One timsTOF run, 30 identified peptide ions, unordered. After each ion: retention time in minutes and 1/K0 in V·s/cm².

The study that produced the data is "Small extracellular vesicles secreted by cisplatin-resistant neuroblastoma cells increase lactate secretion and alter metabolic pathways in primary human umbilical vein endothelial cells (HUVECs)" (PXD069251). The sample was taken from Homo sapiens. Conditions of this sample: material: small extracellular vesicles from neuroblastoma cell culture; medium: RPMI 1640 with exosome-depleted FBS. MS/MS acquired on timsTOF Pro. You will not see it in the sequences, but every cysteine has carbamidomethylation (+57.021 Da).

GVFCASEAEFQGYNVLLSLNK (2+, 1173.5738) RT 52.6 min; 1/K0 = 1.248
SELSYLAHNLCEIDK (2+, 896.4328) RT 38.0 min; 1/K0 = 1.128
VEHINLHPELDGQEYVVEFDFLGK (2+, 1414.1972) RT 47.6 min; 1/K0 = 1.374
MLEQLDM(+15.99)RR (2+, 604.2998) RT 16.2 min; 1/K0 = 0.929
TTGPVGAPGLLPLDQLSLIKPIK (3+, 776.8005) RT 52.1 min; 1/K0 = 1.004
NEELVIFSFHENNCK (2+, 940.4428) RT 36.6 min; 1/K0 = 1.181
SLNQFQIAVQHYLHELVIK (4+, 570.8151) RT 52.9 min; 1/K0 = 0.859
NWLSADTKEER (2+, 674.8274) RT 17.5 min; 1/K0 = 1.005
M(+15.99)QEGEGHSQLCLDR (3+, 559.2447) RT 13.6 min; 1/K0 = 0.801
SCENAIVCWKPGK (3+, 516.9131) RT 23.0 min; 1/K0 = 0.797
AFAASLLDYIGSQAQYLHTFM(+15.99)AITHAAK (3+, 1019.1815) RT 57.1 min; 1/K0 = 1.168
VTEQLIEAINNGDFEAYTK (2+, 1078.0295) RT 44.4 min; 1/K0 = 1.201
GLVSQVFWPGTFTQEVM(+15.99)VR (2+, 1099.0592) RT 52.2 min; 1/K0 = 1.228
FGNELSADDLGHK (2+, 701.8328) RT 21.0 min; 1/K0 = 1.005
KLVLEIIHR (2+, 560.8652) RT 23.5 min; 1/K0 = 0.883
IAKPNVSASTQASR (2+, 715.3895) RT 11.1 min; 1/K0 = 1.010
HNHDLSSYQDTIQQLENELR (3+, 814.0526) RT 43.3 min; 1/K0 = 0.908
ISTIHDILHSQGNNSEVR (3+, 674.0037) RT 22.7 min; 1/K0 = 0.887
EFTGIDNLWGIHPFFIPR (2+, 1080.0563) RT 56.9 min; 1/K0 = 1.258
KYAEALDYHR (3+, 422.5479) RT 12.1 min; 1/K0 = 0.749
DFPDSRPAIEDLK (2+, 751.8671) RT 29.2 min; 1/K0 = 1.009
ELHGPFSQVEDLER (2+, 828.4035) RT 32.3 min; 1/K0 = 1.056
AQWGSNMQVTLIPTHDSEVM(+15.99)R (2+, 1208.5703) RT 35.0 min; 1/K0 = 1.247
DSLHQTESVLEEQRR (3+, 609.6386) RT 20.0 min; 1/K0 = 0.880
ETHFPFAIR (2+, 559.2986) RT 30.5 min; 1/K0 = 0.872
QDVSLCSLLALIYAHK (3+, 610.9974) RT 57.0 min; 1/K0 = 0.904
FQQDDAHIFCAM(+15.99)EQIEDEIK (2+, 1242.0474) RT 37.5 min; 1/K0 = 1.251
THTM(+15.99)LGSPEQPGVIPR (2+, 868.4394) RT 20.9 min; 1/K0 = 1.070
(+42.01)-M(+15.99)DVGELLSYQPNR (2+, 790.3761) RT 43.2 min; 1/K0 = 1.083
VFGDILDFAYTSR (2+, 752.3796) RT 50.2 min; 1/K0 = 1.036